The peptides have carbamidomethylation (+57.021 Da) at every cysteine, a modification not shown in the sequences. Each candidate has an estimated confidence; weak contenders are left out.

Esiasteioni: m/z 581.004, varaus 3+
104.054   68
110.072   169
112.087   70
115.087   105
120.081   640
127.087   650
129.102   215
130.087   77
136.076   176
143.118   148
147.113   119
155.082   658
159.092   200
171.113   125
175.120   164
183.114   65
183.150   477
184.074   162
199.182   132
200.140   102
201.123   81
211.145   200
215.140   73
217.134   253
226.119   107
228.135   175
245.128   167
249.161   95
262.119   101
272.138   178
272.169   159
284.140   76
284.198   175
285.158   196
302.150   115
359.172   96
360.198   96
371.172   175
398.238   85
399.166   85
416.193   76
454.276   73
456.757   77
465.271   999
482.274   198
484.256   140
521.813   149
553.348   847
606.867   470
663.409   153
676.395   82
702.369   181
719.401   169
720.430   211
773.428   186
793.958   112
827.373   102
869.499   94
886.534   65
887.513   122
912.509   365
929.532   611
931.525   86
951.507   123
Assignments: 112.087 imm. R-17; 120.081 imm. F; 127.087 a2; 136.076 imm. Y; 143.118 internal LG-28; 155.082 b2; 171.113 internal LG; 175.120 y1; 183.150 internal IP-28; 200.140 internal NL-28; 211.145 internal IP; 217.134 internal PF-28; 228.135 internal NL; 245.128 internal PF; 262.119 internal FN; 272.169 y2; 284.140 b3-18; 284.198 internal LGL; 285.158 internal NLG; 302.150 b3; 359.172 internal PFN; 360.198 y6^2+; 398.238 internal NLGL; 399.166 b4-17; 416.193 b4; 456.757 y8-17^2+; 465.271 y8^2+; 521.813 y9^2+; 606.867 y11^2+; 663.409 y12^2+; 702.369 y6-17; 719.401 y6; 720.430 y13^2+; 793.958 y14^2+; 912.509 y8-17; 929.532 y8
Putative peptide: GPFNLGLIPIGAYRPR [99%]
Cleavages seen: 9 of 15; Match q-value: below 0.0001; Source protein: Zn-dependent hydrolase/oxidoreductase (NCU07271, Q7S945); Order not fixed by the main ion series: G1-P2, G6-L7, P9-I10, G11-R14

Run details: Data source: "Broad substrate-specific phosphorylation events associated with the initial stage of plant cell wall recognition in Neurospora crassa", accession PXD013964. Taxon: Neurospora crassa. Experimental condition: strain: FGSC 2489; genotype: wild type; medium: Vogel's salts, pre-grown on 2% sucrose; treatment: cellobiose; dose: 0.5%; time: 2 minute. The protease used was trypsin. The spectra were recorded on Q Exactive.